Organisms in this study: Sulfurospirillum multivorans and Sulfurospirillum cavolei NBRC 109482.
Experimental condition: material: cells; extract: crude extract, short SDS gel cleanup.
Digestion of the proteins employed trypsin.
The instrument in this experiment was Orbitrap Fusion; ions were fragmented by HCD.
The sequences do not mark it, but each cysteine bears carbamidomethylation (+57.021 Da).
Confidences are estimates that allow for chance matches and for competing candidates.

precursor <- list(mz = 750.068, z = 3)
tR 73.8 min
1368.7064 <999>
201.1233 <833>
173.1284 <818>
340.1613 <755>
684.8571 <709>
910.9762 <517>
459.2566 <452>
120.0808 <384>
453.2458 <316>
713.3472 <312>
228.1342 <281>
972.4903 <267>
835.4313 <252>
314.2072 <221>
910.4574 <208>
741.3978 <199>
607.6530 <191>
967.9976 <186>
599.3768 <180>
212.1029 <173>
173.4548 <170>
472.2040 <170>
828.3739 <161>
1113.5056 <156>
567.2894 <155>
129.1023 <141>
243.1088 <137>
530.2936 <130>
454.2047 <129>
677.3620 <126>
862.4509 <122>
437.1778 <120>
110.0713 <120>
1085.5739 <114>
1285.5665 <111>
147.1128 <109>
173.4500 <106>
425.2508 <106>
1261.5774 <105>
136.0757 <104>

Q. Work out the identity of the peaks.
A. 1368.7064: y12, 201.1233: b2, 173.1284: a2, 340.1613: internal PNQ, 684.8571: y12^2, 910.9762: y16^2, 459.2566: y4, 120.0808: immonium F, 453.2458: internal PNQI, 228.1342: internal IN, 972.4903: y9, 835.4313: y8, 314.2072: b3, 741.3978: y13^2, 967.9976: y17^2, 212.1029: internal NP, 129.1023: y1-18, 243.1088: internal NQ, 530.2936: y5, 454.2047: internal NPNQ, 677.3620: y6, 862.4509: y15^2, 110.0713: immonium H, 1085.5739: y10, 147.1128: y1

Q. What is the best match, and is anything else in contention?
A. SLINPNQIPWLHSAFAPSQK, 0.99

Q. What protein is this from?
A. Citrate lyase subunit beta (citE, A0AA86ANL9, Sulfurospirillum multivorans), residues 221 to 240.

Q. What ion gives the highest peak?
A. The ion observed at m/z 1368.7064 is y12. It represents the last 12 residues (PWLHSAFAPSQK), charge 1+.

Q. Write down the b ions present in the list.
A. b2 and b3.

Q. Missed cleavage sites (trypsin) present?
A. There are none.